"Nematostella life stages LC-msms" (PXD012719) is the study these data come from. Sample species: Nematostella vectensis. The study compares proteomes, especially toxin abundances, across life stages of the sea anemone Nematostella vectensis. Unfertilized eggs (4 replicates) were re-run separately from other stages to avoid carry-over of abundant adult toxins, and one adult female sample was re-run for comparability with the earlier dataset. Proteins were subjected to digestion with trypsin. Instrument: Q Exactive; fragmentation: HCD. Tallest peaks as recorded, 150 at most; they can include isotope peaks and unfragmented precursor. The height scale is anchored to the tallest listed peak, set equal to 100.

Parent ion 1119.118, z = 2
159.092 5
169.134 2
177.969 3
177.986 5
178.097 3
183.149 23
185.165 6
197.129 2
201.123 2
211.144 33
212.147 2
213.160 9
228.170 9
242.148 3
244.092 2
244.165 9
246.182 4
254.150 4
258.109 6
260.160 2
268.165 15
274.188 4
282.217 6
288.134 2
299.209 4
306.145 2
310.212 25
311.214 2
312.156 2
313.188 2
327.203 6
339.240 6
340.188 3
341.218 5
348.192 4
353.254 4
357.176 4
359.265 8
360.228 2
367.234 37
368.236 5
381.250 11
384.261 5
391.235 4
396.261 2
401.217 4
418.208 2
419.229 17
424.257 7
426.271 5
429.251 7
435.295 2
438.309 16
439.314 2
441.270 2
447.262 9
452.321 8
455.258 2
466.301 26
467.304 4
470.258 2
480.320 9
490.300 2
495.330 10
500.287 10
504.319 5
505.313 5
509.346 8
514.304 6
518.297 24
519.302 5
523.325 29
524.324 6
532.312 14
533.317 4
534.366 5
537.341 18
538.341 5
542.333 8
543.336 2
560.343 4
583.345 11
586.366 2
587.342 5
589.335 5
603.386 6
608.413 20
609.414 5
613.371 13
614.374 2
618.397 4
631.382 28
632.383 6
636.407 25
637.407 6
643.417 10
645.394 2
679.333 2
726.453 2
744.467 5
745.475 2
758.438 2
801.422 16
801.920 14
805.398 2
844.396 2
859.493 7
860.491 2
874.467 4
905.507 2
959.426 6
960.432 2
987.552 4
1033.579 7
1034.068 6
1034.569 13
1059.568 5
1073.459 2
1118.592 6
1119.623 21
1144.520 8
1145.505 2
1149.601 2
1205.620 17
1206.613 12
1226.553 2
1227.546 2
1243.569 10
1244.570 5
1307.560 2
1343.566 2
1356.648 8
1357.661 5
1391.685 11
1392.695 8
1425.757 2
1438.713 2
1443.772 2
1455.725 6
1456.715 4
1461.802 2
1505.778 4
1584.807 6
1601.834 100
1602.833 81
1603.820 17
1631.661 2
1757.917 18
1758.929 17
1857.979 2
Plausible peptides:
#1 GIPLVGVPLWGDQFDNAVLVK: high
Theoretical neutral mass: 2236.2256 Da
Explained intensity: 49%
Backbone bonds with an ion: 14 of 20
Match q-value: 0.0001
Protein: Glucuronosyltransferase (NEMVEDRAFT_v1g116699, A7SFQ4)
Observed mass: 2236.221 Da
Order not fixed by the main ion series: G1-I2, P8-L9, G11-D12, N16-V18, V20-K21
Identified fragments: imm(W) 159.092 | y2-H2O+ 228.170 | y2+ 246.182 | int GVP 254.150 | b3+ 268.165 | int PLV 310.212 | int PLV isotope 311.214 | a4+ 353.254 | y3+ 359.265 | int PLVG 367.234 | int PLVG isotope 368.236 | b4+ 381.250 | a5+ 452.321 | int PLVGV 466.301 | int PLVGV isotope 467.304 | b5+ 480.320 | a6+ 509.346 | b6+ 537.341 | b6+ isotope 538.341 | a7+ 608.413 | a7+ isotope 609.414 | b7-H2O+ 618.397 | b7+ 636.407 | b7+ isotope 637.407 | y6+ 643.417 | y7+ 758.438 | y14++ 801.422 | y14++ isotope 801.920 | y8+ 905.507 | y9+ 1033.579 | y19++ 1034.068 | y19++ isotope 1034.569 | y11+ 1205.620 | y11+ isotope 1206.613 | y12+ 1391.685 | y12+ isotope 1392.695 | b14-H2O+ 1461.802 | y14-NH3+ 1584.807 | y14+ 1601.834 | y14+ isotope 1602.833 | y16+ 1757.917 | y16+ isotope 1758.929